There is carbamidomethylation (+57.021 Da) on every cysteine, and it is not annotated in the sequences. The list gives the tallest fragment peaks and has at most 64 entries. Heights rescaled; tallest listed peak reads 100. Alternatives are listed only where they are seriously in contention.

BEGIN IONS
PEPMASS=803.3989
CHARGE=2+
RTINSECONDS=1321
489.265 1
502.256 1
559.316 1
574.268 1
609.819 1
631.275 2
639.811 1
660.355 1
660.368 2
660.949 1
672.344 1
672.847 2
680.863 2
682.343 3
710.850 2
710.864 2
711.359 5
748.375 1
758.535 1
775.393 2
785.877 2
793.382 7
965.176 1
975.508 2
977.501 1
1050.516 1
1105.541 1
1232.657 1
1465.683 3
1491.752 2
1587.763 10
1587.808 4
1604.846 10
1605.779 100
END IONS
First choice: NMQKETVDTLGNQK [90%]
Molecular formula: C65H112N20O25S
Calculated monoisotopic mass: 1604.7828 Da
Explained intensity: 10%
Bond coverage: 7 of 13
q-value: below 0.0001
Neutral mass: 1604.783 Da
Fragment matches: [(559.316, "y5"), (631.275, "b5"), (660.368, "y6"), (672.344, "y12-NH3(2+)"), (672.847, "y12-NH3(2+) M+1"), (680.863, "y12(2+)"), (775.393, "y7"), (975.508, "y9"), (1232.657, "y11"), (1491.752, "y13")]

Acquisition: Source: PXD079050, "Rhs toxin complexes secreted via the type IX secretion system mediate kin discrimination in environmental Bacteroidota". organism=Chryseobacterium nematophagum. Conditions of this sample: material: culture supernatant (secreted proteins); time: overnight culture; extract: TCA precipitation. Protein cleavage by trypsin. Measured on timsTOF HT.